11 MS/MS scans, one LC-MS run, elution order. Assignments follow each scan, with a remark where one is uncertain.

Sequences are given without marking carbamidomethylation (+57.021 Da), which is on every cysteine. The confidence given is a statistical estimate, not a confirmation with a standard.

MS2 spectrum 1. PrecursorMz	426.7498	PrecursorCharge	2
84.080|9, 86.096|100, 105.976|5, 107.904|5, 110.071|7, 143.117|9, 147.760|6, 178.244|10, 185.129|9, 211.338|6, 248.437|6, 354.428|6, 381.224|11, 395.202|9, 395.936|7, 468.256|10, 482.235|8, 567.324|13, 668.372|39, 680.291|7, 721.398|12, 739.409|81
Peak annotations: no assignments
Rank 1: no reliable match

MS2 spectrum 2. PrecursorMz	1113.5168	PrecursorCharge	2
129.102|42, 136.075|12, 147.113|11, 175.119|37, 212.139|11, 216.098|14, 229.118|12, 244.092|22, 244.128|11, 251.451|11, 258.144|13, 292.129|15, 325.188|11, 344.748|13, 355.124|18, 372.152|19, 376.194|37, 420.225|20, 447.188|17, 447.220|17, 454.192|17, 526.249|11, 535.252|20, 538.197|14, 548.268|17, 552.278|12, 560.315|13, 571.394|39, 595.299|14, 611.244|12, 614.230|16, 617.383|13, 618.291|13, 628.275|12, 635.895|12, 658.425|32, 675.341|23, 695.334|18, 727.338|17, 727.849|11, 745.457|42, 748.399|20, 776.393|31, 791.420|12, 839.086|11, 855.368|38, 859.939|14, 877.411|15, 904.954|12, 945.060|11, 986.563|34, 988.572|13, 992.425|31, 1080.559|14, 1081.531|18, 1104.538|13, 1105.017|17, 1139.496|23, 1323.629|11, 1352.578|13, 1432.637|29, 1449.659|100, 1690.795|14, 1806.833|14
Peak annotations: y(1) at 147.113; y(4) at 447.220; y(5) at 548.268; y(6) at 695.334; y(7) at 855.368; y(8) at 992.425; y(9) at 1139.496; y(13) at 1449.659; y(15) at 1690.795; b(3) at 420.225; b(4) at 535.252; b(6) at 776.393; y(1)-18 at 129.102; y(2)-18 at 258.144; y(13)-17 at 1432.637; a(6) at 748.399; int. LPGG at 325.188; int. QDQ at 372.152; int. PGGVFH at 595.299; imm(Y) at 136.075
Rank 1: KYQDQLPGGVFHCFTGNEK selected as M+1
Chance of being right: 80%
Close rivals: KYQDQ[Deamidated]LPGGVFHCFTGNEK [10%]
A deamidated peptide is hard to tell from a heavier isotope of the unmodified one.

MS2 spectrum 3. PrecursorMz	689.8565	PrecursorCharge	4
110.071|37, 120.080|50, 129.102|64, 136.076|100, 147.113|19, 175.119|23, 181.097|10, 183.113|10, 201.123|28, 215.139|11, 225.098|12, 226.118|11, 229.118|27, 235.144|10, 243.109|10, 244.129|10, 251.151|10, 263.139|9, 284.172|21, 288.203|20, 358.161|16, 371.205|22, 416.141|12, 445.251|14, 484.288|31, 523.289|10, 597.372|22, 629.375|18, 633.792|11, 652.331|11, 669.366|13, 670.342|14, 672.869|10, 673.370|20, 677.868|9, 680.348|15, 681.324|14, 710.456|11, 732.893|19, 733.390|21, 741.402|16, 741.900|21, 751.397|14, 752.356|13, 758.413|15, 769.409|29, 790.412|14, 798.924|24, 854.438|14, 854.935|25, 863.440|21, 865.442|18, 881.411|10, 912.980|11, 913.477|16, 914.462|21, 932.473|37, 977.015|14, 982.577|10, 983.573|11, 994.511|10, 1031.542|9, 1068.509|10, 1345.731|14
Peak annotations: y(1) at 147.113; y(2) at 284.172; y(3) at 371.205; y(4) at 484.288; y(5) at 597.372; y(6) at 710.456; y(9) at 982.577; y(12)^2+ at 677.868; y(13)^2+ at 741.900; y(14)^2+ at 798.924; y(15)^2+ at 863.440; y(16)^2+ at 912.980; y(17)^2+ at 994.511; b(6) at 670.342; b(7) at 769.409; b(8) at 932.473; b(9) at 1031.542; y(1)-18 at 129.102; y(13)-18^2+ at 732.893; y(13)-17^2+ at 733.390; y(14)-17^2+ at 790.412; y(15)-18^2+ at 854.438; y(15)-17^2+ at 854.935; b(2)-18 at 181.097; b(5)-18 at 523.289; b(6)-18 at 652.331; b(7)-18 at 751.397; b(8)-18 at 914.462; int. LS-18 at 183.113; int. LS at 201.123; int. SH at 225.098; int. VE at 229.118; int. VY-28 at 235.144; int. NQ at 243.109; int. DK at 244.129; int. VY at 263.139; imm(H) at 110.071; imm(Y) at 136.076; y(16)^2+ isotope at 913.477; y(9) isotope at 983.573
Rank 1: [Acetyl]-VGDKVEVYVENQEDKSGQLILSHK
Chance of being right: 75%

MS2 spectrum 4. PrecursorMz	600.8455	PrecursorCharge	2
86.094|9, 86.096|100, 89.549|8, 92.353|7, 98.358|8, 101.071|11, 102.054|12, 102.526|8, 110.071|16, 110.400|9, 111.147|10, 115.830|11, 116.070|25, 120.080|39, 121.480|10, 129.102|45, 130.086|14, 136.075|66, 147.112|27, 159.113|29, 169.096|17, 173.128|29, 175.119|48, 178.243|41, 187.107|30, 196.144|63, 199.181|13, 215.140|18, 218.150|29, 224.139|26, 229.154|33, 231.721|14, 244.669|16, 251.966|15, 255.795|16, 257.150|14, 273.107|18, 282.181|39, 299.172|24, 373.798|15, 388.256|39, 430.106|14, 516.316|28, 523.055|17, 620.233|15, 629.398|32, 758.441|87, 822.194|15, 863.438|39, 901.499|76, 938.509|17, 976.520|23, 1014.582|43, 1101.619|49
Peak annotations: y(1) at 147.112; y(2) at 218.150; y(4) at 388.256; y(5) at 516.316; y(6) at 629.398; y(7) at 758.441; y(8) at 901.499; y(9) at 1014.582; y(10) at 1101.619; b(2) at 187.107; y(1)-18 at 129.102; y(1)-17 at 130.086; b(2)-18 at 169.096; b(3)-18 at 282.181; a(2) at 159.113; int. LE[Methyl]-28 at 229.154; int. LE[Methyl] at 257.150; int. E[Methyl]E at 273.107; int. IQG at 299.172; imm(L/I) at 86.096; imm(Q) at 101.071; imm(E) at 102.054
Rank 1: VSLE[Methyl]EIQGIAK
Chance of being right: 90%
Calculated monoisotopic mass: 1199.6762 Da
Share of listed intensity explained: 54%

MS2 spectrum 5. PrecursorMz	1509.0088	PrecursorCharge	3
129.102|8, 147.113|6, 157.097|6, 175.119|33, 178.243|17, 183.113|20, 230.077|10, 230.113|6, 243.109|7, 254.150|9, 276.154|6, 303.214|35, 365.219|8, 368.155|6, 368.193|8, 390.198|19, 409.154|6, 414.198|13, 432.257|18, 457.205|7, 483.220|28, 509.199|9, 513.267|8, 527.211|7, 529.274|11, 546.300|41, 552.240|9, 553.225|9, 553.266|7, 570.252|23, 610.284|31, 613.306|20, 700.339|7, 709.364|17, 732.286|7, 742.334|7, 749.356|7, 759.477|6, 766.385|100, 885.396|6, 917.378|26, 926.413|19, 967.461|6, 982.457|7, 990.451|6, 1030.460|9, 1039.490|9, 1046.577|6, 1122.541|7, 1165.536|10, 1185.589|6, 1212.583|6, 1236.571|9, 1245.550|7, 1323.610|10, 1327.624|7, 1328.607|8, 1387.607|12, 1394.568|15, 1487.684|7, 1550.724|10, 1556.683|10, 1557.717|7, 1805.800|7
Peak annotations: y(1) at 175.119; y(2) at 303.214; y(3) at 432.257; y(4) at 546.300; y(5) at 709.364; y(6) at 766.385; y(7) at 926.413; y(8) at 1039.490; y(11) at 1387.607; b(2) at 157.097; b(5) at 457.205; b(7) at 700.339; b(10) at 1030.460; y(4)-17 at 529.274; y(6)-17 at 749.356; y(9)-64 at 1122.541; y(11)-64 at 1323.610; y(12)-17^2+ at 742.334; y(20)-18^2+ at 1165.536; b(6)-17 at 527.211; a(2) at 129.102; precursor-64^3+ at 1487.684; int. ND at 230.077; int. GAN at 243.109
Rank 1: VGANDSRDSQVDNDNKYWIAQGQAMFNLSNM[Oxidation]LCGYNEKR
Chance of being right: 35%

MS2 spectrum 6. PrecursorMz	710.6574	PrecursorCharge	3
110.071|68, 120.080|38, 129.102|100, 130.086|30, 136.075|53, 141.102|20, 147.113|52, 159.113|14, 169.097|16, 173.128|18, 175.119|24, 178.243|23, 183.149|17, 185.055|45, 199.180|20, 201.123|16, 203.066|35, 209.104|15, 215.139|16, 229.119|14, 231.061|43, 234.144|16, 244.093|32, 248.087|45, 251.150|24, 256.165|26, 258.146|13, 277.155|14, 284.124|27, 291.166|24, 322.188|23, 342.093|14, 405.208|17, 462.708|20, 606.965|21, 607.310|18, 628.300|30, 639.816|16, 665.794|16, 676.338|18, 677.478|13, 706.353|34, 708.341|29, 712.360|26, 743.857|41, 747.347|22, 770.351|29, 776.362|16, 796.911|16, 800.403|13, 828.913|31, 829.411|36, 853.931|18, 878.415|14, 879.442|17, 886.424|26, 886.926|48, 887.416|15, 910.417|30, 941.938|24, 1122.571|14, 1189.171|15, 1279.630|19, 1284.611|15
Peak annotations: y(1) at 147.113; y(2) at 234.144; y(3) at 291.166; y(4) at 405.208; y(7) at 770.351; y(11)^2+ at 639.816; y(12)^2+ at 708.341; y(13)^2+ at 743.857; y(14)^2+ at 800.403; y(15)^2+ at 828.913; y(16)^2+ at 886.424; b(2) at 231.061; y(1)-18 at 129.102; y(1)-17 at 130.086; y(7)-64 at 706.353; y(12)-64^2+ at 676.338; y(15)-64^2+ at 796.911; y(17)-17^2+ at 941.938; b(3)-17 at 342.093; a(2) at 203.066; int. LAH at 322.188; imm(H) at 110.071; imm(F) at 120.080; y(15)^2+ isotope at 829.411; y(16)^2+ isotope at 886.926
Rank 1: DDQDGLAHLLEH[Oxidation]M[Oxidation]AFNGSK
Chance of being right: 55%
Close rivals: DDQDGLAH[Oxidation]LLEHM[Oxidation]AFNGSK [20%]
The doubt is over which residue is modified.

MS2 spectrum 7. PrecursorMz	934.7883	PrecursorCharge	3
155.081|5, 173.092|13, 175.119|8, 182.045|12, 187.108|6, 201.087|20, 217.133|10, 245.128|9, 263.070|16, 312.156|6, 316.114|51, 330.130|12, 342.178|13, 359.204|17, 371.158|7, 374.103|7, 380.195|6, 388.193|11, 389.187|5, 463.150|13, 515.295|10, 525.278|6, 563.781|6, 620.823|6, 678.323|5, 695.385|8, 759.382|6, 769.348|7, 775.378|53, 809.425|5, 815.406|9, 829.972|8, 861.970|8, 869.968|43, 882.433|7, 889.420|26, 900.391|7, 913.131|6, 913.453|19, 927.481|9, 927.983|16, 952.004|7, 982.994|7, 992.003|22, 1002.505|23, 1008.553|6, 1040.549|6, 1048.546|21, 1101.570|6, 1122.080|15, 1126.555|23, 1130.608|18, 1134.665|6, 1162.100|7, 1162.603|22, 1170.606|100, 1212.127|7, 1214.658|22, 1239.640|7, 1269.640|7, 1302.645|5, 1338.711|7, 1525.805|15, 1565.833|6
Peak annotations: y(1) at 175.119; y(3) at 359.204; y(5) at 515.295; y(6) at 678.323; y(7) at 775.378; y(7)^2+ at 388.193; y(8) at 889.420; y(9) at 1002.505; y(10) at 1101.570; y(11) at 1214.658; y(14) at 1525.805; y(16)^2+ at 869.968; y(17)^2+ at 927.481; y(18)^2+ at 992.003; y(19)^2+ at 1048.546; y(20)^2+ at 1122.080; y(21)^2+ at 1170.606; b(2) at 201.087; b(3) at 316.114; b(4) at 463.150; y(2)-17 at 245.128; y(3)-17 at 342.178; y(18)-18^2+ at 982.994; y(21)-17^2+ at 1162.100; a(2) at 173.092; precursor-64^3+ at 913.453; int. DM[Oxidation] at 263.070; int. PVD at 312.156; y(17)^2+ isotope at 927.983
Rank 1: AEDM[Oxidation]PFLEDGRPVDLVLNPM[Dioxidation]GVPSR
Chance of being right: 90%
Calculated monoisotopic mass: 2801.3364 Da
Share of listed intensity explained: 68%

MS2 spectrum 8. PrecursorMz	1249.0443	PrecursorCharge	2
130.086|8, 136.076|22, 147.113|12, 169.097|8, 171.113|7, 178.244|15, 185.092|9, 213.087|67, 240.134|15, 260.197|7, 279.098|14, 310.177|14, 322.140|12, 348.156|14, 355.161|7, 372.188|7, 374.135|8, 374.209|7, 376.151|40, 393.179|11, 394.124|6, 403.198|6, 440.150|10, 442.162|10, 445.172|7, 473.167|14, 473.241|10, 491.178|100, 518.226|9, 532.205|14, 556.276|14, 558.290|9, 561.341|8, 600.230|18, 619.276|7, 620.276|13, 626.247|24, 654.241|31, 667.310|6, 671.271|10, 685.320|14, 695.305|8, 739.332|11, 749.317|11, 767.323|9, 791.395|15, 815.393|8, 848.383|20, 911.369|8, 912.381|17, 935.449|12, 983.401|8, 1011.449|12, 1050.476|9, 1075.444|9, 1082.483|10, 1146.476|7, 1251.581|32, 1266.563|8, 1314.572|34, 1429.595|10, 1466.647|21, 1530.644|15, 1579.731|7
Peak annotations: y(1) at 147.113; y(2) at 310.177; y(3) at 473.241; y(4) at 620.276; y(5) at 749.317; y(6) at 912.381; y(7) at 1075.444; y(8) at 1146.476; y(10) at 1314.572; y(11) at 1429.595; y(1)-17 at 130.086; y(4)-64 at 556.276; y(5)-64 at 685.320; y(6)-64 at 848.383; y(7)-64 at 1011.449; y(8)-64 at 1082.483; imm(Y) at 136.076
Rank 1: AIPDYDYINDPAAYYEM[Oxidation]YYK selected as M+3
Chance of being right: 80%
Close rivals: AIPDYDYIN[Deamidated]DPAAYYEM[Oxidation]YYK selected as M+2 [15%]
A deamidated peptide is hard to tell from a heavier isotope of the unmodified one.

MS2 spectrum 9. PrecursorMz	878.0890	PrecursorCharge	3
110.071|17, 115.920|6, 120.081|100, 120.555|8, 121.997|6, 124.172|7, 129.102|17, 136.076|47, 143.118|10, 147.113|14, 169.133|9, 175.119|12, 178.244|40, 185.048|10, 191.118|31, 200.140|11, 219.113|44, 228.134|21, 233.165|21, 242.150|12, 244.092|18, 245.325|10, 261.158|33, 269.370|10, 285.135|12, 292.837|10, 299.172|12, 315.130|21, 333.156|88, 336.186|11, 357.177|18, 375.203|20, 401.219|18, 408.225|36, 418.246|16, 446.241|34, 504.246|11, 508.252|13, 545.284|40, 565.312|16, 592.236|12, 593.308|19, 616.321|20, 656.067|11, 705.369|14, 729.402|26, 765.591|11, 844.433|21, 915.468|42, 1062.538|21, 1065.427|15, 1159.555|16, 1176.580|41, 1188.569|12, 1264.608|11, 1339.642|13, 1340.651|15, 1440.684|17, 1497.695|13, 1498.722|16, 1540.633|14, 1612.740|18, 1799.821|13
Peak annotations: y(1) at 147.113; y(2) at 261.158; y(3) at 408.225; y(4) at 545.284; y(5) at 616.321; y(6) at 729.402; y(7) at 844.433; y(8) at 915.468; y(9) at 1062.538; y(10) at 1176.580; y(11) at 1339.642; y(12) at 1440.684; y(14) at 1612.740; b(2) at 219.113; b(3) at 333.156; b(4) at 446.241; b(5) at 593.308; y(1)-18 at 129.102; y(10)-17 at 1159.555; a(2) at 191.118; a(4) at 418.246; a(5) at 565.312; int. NL-28 at 200.140; int. NL at 228.134; int. IQ at 242.150; int. QD at 244.092; int. HF at 285.135; int. ANL at 299.172; int. QDA at 315.130; int. IQD at 357.177; int. NLF at 375.203; int. FIQD at 504.246; imm(H) at 110.071; imm(F) at 120.081; imm(Y) at 136.076; y(11) isotope at 1340.651
Rank 1: FANLFIQDAN[Deamidated]GTYNFADLAHFNK
Chance of being right: 85%
Calculated monoisotopic mass: 2631.2394 Da
Share of listed intensity explained: 74%

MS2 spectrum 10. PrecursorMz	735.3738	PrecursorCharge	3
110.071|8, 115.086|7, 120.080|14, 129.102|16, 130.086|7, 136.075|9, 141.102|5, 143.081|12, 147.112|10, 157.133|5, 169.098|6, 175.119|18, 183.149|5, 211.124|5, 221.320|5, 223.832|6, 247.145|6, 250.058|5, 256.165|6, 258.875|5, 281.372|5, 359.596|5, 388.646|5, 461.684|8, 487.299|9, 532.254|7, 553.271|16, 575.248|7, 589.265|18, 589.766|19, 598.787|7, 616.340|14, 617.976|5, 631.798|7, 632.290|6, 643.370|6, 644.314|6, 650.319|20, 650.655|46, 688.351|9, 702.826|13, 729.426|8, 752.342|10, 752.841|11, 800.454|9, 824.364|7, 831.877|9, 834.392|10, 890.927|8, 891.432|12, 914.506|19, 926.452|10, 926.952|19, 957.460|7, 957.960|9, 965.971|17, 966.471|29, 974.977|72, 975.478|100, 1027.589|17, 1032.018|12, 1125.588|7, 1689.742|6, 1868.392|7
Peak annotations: y(1) at 175.119; y(4) at 487.299; y(5) at 616.340; y(6) at 729.426; y(7) at 800.454; y(8) at 914.506; y(9) at 1027.589; y(14)^2+ at 834.392; y(15)^2+ at 890.927; y(16)^2+ at 926.452; y(17)^2+ at 974.977; y(17)^3+ at 650.319; b(2) at 143.081; b(3) at 256.165; y(10)-17 at 1125.588; y(13)-17^2+ at 752.342; y(17)-18^2+ at 965.971; y(17)-17^2+ at 966.471; a(2) at 115.086; imm(F) at 120.080; y(17)^3+ isotope at 650.655; y(13)-17^2+ isotope at 752.841; y(15)^2+ isotope at 891.432; y(16)^2+ isotope at 926.952; y(17)^2+ isotope at 975.478
Rank 1: AALPAIFNPEDLNALEQALR with a potassium ion in place of a proton (+37.956 Da); the site is not settled
Chance of being right: 90%

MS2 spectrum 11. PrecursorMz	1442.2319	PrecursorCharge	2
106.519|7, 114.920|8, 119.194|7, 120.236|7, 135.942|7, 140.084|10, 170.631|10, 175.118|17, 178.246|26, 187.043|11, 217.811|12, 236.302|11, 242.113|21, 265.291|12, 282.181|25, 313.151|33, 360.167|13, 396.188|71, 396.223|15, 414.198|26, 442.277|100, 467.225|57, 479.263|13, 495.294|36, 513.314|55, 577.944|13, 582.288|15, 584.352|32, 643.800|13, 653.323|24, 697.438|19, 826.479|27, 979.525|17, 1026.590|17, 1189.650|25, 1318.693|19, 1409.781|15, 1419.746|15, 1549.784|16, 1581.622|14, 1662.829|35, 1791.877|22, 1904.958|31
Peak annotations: y(1) at 175.118; y(4) at 442.277; y(5) at 513.314; y(6) at 584.352; y(7) at 697.438; y(8) at 826.479; y(10) at 1026.590; y(11) at 1189.650; y(12) at 1318.693; y(13) at 1419.746; y(15) at 1662.829; y(16) at 1791.877; y(17) at 1904.958; b(2) at 242.113; b(3) at 313.151; b(4) at 414.198; b(6) at 582.288; b(7) at 653.323; b(10) at 979.525; b(4)-18 at 396.188; b(5)-18 at 467.225; int. PAI at 282.181; int. PAIN at 396.223; int. PAINV at 495.294
Rank 1: [Delta:H(2)C(2)]-TNATAPAINVLENETEYTVELAAPGLR
Chance of being right: 90%
Calculated monoisotopic mass: 2882.4662 Da
Share of listed intensity explained: 77%

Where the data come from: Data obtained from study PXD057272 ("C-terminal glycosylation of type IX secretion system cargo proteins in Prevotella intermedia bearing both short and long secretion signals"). Biological source: Prevotella intermedia ATCC 25611 = DSM 20706. Experimental condition: strain: ATCC 25611; medium: brain-heart infusion and tryptic soy broth with hemin, vitamin K and cysteine; time: 24 h growth. Digestion of the proteins employed trypsin. Recorded on Orbitrap Fusion Lumos.